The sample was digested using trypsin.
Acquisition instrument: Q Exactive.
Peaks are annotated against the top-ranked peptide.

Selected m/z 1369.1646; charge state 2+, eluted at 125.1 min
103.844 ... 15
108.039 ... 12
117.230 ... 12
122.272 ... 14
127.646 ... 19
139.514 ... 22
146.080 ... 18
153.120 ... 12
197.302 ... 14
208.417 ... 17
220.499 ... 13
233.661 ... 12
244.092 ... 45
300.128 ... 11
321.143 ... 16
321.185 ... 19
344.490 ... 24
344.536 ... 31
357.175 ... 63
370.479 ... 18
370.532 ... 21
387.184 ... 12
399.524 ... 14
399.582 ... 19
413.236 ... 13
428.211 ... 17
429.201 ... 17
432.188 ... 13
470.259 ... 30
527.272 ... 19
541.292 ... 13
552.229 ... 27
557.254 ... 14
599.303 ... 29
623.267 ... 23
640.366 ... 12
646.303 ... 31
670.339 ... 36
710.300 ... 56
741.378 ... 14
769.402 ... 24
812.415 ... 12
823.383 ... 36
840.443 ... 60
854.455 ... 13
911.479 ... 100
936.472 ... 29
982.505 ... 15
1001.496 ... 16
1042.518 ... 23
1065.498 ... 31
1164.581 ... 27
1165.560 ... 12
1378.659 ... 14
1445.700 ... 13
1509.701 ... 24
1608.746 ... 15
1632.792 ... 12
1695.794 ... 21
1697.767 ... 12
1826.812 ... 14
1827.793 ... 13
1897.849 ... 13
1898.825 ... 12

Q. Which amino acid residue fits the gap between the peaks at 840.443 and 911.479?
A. Subtraction gives 71.036, which matches the residue mass of alanine (A) (71.037).

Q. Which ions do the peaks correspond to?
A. 552.23 y4 | 623.27 y5 | 710.30 y6 | 823.38 y7 | 936.47 y8 | 1065.50 y9 | 1164.58 y10 | 1378.66 y12 | 1509.70 y13 | 1695.79 y15 | 244.09 b2 | 357.18 b3 | 470.26 b4 | 599.30 b5 | 670.34 b6 | 769.40 b7 | 840.44 b8 | 911.48 b9 | 1042.52 b10 | 387.18 y3-18 | 646.30 y6-64 | 413.24 internal IEAV

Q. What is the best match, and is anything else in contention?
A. DQIIEAVAAMSVMDVVELISAM[Oxidation]EEK
Confidence: 0.90

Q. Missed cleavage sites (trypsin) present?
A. No missed cleavages.